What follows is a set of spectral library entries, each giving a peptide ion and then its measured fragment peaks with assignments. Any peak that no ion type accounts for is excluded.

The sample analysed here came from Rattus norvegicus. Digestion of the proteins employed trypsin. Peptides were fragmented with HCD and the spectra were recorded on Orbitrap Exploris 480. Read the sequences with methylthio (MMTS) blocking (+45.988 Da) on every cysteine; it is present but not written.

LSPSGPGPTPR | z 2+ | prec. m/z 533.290
173.13 | 13 (a2)
175.12 | 9 (y1)
201.12 | 9 (b2)
212.10 | 5 (int. GPG)
272.17 | 4 (y2)
341.19 | 7 (y7++)
424.22 | 8 (b5-H2O)
433.23 | 100 (y9++)
476.74 | 13 (y10++)
624.35 | 21 (y6)
681.37 | 25 (y7)
768.40 | 30 (y8)
865.44 | 31 (y9)
Confidence: 0.99

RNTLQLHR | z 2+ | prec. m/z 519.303
110.07 | 16 (immonium H)
112.09 | 5 (immonium R-NH3)
157.11 | 12 (y1-H2O)
158.09 | 4 (y1-NH3)
175.12 | 62 (y1)
295.15 | 6 (y2-NH3)
312.18 | 4 (y2)
408.23 | 2 (y3-NH3)
425.26 | 2 (y3)
432.24 | 7 (b7++)
510.30 | 11 (p-H2O++)
510.79 | 100 (p-NH3++)
553.32 | 3 (y4)
613.34 | 6 (b5)
666.42 | 3 (y5)
698.43 | 7 (a6)
709.39 | 5 (b6-NH3)
726.42 | 15 (b6)
767.46 | 8 (y6)
835.49 | 10 (a7)
846.46 | 5 (b7-NH3)
863.48 | 36 (b7)
881.49 | 18 (y7)
Confidence: 0.99

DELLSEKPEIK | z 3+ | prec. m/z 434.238
129.10 | 69 (y1-H2O)
130.09 | 21 (y1-NH3)
147.11 | 60 (y1)
217.08 | 100 (a2)
245.08 | 66 (b2)
260.20 | 36 (y2)
340.19 | 7 (int. PEI)
358.16 | 10 (b3)
363.21 | 6 (y6-H2O++)
415.73 | 64 (y7++)
472.28 | 58 (y8++)
486.29 | 42 (y4)
528.82 | 34 (y9++)
614.38 | 18 (y5)
743.43 | 12 (y6)
830.46 | 69 (y7)
Confidence: 0.99